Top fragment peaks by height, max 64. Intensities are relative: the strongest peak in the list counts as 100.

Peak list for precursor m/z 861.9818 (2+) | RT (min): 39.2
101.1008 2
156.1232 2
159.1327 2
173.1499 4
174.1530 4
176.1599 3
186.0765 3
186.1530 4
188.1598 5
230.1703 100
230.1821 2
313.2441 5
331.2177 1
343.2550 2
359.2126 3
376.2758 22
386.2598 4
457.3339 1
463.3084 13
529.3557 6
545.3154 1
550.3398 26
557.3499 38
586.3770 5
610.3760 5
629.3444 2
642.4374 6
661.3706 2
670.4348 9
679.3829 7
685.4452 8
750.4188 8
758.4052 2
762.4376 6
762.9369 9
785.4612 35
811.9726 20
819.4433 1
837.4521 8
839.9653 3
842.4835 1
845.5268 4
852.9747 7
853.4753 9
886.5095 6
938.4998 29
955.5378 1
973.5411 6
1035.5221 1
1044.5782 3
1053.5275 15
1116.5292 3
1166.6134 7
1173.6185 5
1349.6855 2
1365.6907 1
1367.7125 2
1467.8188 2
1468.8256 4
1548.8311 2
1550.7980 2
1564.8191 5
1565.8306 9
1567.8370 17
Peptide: [TMT6plex]-VK[Succinyl]IDTSAESSK[TMT6plex] - 0.90
Formula: C68[13C]8H129N15[15N]2O27 | Theoretical neutral mass: 1721.9453 Da | Precursor error: +2.2 ppm | Explained intensity: 70% | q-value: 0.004 | Measured neutral mass: 1721.949 Da | Order taken from the database: V1-K2
Matched peaks:
mz,ion
230.1703,whole tag
376.2758,y_1
463.3084,y_2
529.3557,a_2
550.3398,y_3
557.3499,b_2
642.4374,a_3
661.3706,y_4-H2O
670.4348,b_3
679.3829,y_4
750.4188,y_5
785.4612,b_4
819.4433,y_6-H2O
837.4521,y_6
852.9747,p-H2O^2
853.4753,p-NH3^2
886.5095,b_5
938.4998,y_7
955.5378,b_6-H2O
973.5411,b_6
1035.5221,y_8-H2O
1044.5782,b_7
1053.5275,y_8
1166.6134,y_9
1173.6185,b_8

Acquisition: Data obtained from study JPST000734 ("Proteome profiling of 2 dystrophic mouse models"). The sample analysed here came from Mus musculus. Sample conditions: strain: C57BL/6 background; material: tibialis anterior muscle; health: mixed: healthy and Duchenne muscular dystrophy models; time: 16 weeks of age; multiplexed genotypes: wild type, mdx, mdx52 (3 mice each); fraction: IEF fraction 23. Digestion was done with trypsin. Instrument used: Q Exactive. Fragmentation used: HCD.